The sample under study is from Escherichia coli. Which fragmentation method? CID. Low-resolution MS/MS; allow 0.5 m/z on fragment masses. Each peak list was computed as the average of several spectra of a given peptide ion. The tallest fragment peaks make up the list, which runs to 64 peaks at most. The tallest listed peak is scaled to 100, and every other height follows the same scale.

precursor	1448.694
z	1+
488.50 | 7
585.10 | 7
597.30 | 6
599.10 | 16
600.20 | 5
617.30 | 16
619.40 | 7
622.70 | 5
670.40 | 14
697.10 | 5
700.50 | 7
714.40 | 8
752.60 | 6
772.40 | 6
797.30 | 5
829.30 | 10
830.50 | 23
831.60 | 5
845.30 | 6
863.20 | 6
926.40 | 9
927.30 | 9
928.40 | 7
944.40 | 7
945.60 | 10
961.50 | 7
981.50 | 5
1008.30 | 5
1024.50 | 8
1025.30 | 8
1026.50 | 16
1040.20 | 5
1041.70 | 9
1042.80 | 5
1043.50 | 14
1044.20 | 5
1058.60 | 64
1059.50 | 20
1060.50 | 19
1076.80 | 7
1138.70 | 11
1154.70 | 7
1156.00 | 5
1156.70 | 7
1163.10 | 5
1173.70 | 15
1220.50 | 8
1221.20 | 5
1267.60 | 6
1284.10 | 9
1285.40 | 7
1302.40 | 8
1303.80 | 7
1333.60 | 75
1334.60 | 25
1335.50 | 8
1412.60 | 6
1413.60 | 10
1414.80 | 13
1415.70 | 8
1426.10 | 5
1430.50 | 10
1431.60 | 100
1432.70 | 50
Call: DLGSMDVNEVIEK
Match probability: 99%
Competing matches: nothing close
Modifications: none
Share of listed intensity explained: 44%
Cleavages seen: 6 of 12
Protein: Threonine--tRNA ligase (thrS, P0A8M3)
Protein positions: 615-627
Taxon: Escherichia coli
Fragment annotation:
  617.30 y5
  830.50 y7
  945.60 y8
  1220.50 y11
  1333.60 y12
  1173.70 b11
  1058.60 y9-H2O
  1431.60 prec-NH3
  831.60 y7+i
  1059.50 y9-H2O+i
  1334.60 y12+i